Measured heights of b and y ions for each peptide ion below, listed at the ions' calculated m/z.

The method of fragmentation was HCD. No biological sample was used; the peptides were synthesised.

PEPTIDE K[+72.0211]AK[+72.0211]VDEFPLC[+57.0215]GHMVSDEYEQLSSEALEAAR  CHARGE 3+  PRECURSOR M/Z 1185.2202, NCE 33
175.1190	14 <y1+>
246.1561	3 <y2+>
272.1605	23 <b2+>
317.1932	17 <y3+>
446.2358	8 <y4+>
472.2766	100 <b3+>
559.3198	5 <y5+>
571.3450	11 <b4+>
630.3569	13 <y6+>
759.3995	8 <y7+>
815.4146	4 <b6+>
846.4316	15 <y8+>
933.4636	44 <y9+>
1046.5476	18 <y10+>
1082.9944	7 <y19++>
1174.6062	15 <y11+>
1303.6488	13 <y12+>
1466.7122	13 <y13+>
1595.7548	9 <y14+>
1710.7817	3 <y15+>
1797.8137	13 <y16+>
1896.8822	8 <y17+>

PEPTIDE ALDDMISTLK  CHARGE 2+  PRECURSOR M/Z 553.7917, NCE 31
147.1128	12 <y1+>
185.1284	49 <b2+>
260.1969	8 <y2+>
300.1554	7 <b3+>
361.2445	8 <y3+>
415.1823	5 <b4+>
448.2766	23 <y4+>
461.7311	1 <y8++>
518.2732	1 <y9++>
546.2228	4 <b5+>
561.3607	19 <y5+>
659.3069	1 <b6+>
692.4011	18 <y6+>
746.3389	1 <b7+>
807.4280	28 <y7+>
922.4550	100 <y8+>
1035.5391	3 <y9+>

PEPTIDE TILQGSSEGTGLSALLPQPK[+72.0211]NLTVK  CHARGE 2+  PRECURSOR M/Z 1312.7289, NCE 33
147.1128	7 <y1+>
215.1390	22 <b2+>
347.2289	11 <y3+>
513.3031	10 <b5+>
574.3559	14 <y5+>
816.4098	7 <b8+>
871.5247	82 <y7+>
1096.6361	100 <y9+>
1209.7201	32 <y10+>
1322.8042	12 <y11+>
1393.8413	8 <y12+>
1480.8734	13 <y13+>
1650.9789	8 <y15+>

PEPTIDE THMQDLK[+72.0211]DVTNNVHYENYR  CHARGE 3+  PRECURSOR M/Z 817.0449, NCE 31
175.1190	36 <y1+>
239.1139	100 <b2+>
338.1823	2 <y2+>
370.1544	18 <b3+>
441.1987	31 <y6++>
452.2252	13 <y3+>
490.7329	3 <y7++>
498.2129	22 <b4+>
547.7543	5 <y8++>
581.2678	53 <y4+>
613.2399	8 <b5+>
655.2996	34 <y10++>
704.8339	13 <y11++>
726.3239	20 <b6+>
744.3311	28 <y5+>
853.4017	9 <b14++>
862.4053	22 <y13++>
881.3900	85 <y6+>
918.9474	7 <y14++>
926.4400	5 <b7+>
980.4584	11 <y7+>
999.4547	2 <b16++>
1041.4669	15 <b8+>
1094.5013	17 <y8+>
1106.0104	8 <y17++>
1140.5354	5 <b9+>
1208.5443	2 <y9+>
1241.5830	52 <b10+>
1309.5920	16 <y10+>
1469.6689	1 <b12+>

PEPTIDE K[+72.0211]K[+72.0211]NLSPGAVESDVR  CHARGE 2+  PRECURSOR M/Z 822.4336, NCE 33
175.1190	8 <y1+>
274.1874	29 <y2+>
389.2143	1 <y3+>
401.2395	28 <b2+>
465.2380	1 <y9++>
476.2463	5 <y4+>
515.2824	25 <b3+>
605.2889	4 <y5+>
628.3665	10 <b4+>
704.3574	5 <y6+>
715.3985	4 <b5+>
722.3755	1 <y13++>
775.3945	2 <y7+>
832.4159	8 <y8+>
929.4687	100 <y9+>
940.5098	1 <b8+>
1016.5007	45 <y10+>
1039.5782	1 <b9+>
1129.5848	18 <y11+>
1243.6277	42 <y12+>
1443.7438	4 <y13+>

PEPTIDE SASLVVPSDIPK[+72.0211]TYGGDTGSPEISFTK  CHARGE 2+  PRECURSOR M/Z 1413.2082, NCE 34
147.1128	41 <y1+>
246.1084	61 <b3+>
359.1925	88 <b4+>
458.2609	100 <b5+>
482.2609	54 <y4+>
821.4404	66 <y7+>